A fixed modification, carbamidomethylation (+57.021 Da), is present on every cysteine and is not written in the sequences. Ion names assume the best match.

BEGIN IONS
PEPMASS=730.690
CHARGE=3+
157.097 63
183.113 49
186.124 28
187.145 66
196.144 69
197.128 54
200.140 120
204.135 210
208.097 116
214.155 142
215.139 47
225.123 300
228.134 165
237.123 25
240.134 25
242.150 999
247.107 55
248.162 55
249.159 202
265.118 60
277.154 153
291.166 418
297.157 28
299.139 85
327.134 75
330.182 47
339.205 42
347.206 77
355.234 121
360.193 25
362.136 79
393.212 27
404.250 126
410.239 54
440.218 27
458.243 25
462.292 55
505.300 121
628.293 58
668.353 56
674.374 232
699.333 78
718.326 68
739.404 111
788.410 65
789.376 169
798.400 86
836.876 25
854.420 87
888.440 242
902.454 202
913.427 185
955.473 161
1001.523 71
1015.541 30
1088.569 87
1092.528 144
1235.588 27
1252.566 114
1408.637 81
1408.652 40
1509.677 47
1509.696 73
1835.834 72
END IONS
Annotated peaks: 204.135 y2 +GK; 291.166 y3 +S; 404.250 y4 +L; 505.300 y5 +T; 668.353 y6 +Y; 739.404 y7 +A; 854.420 y8 +D; 955.473 y9 +T; 1092.528 y10 +H; 1252.566 y11 +C; 1408.652 y13 +GV; 1509.696 y14 +T; 836.876 y15²⁺ +Y; 1835.834 y16 +Y; 242.150 b2 +IQ; 355.234 b3 +I; 1235.588 b10; 186.124 y2-H2O; 225.123 b2-NH3; 214.155 a2; 157.097 int. GV; 187.145 int. TL-CO; 197.128 int. TL-H2O; 215.139 int. TL; 237.123 int. YT-CO; 247.107 int. YT-H2O; 249.159 int. IY-CO; 265.118 int. YT; 277.154 int. IY; 299.139 int. YY-CO; 327.134 int. YY; 440.218 int. IYY
Proposed peptide: IQIYYTGVCHTDAYTLSGK
Probability correct: 99%
PTMs: only the fixed ones
Chemical formula: C98H148N24O31S
Intensity explained: 61%
Protein's organism: Verticillium dahliae
Measured neutral mass: 2189.048 Da
Residues the ladder does not order: I1-Q2, G7-V8, G18-K19

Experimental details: Sampled organism(s): Verticillium dahliae JR2. The sample: strain: JR2; material: mycelium; medium: potato dextrose medium; time: 5 days growth; extract: GFP-Trap pull-down eluate. Proteolytic enzyme: trypsin. Source instrument: Q Exactive HF. Note that fragments of known charge are reported as if singly charged.